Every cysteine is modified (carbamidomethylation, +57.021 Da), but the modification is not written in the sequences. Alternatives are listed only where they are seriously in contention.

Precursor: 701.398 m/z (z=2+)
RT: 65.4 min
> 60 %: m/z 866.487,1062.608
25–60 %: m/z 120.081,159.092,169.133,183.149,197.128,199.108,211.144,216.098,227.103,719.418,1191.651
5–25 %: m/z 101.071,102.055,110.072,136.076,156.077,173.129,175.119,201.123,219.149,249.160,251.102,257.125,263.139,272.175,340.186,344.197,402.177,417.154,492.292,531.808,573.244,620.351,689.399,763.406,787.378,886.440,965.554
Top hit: LPEPVFVQGFIR
Match probability: 99%
Formula: C68H104N16O16
Backbone bonds with an ion: 8 of 11
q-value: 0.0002
From protein: Transcriptional regulator, XRE family (Synpcc7942_1056, Q31PD3)
Protein positions: 54-65
Taxon: Synechococcus elongatus
Order not fixed by the main ion series: L1-P2, G9-I11
Ion assignments: 175.119 y1, 492.292 y4, 620.351 y5, 719.418 y6, 866.487 y7, 965.554 y8, 1062.608 y9, 531.808 y9++, 1191.651 y10, 211.144 b2, 340.186 b3, 183.149 a2, 169.133 internal PV-CO, 197.128 internal PV, 199.108 internal PE-CO, 227.103 internal PE, 344.197 internal PVF, 101.071 immonium Q, 102.055 immonium E, 120.081 immonium F

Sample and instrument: Species: Synechococcus elongatus PCC 7942 = FACHB-805. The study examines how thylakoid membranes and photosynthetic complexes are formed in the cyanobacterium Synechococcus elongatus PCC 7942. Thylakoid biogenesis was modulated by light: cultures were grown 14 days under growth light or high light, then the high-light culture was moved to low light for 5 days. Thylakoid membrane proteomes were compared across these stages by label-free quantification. The sample: strain: PCC 7942; material: isolated thylakoid membranes; genotype: wild type; medium: BG11; treatment: growth light (40 µmol photons m-2 s-1); time: 14 days. Digestion was done with trypsin. What were the spectra measured on? Q Exactive.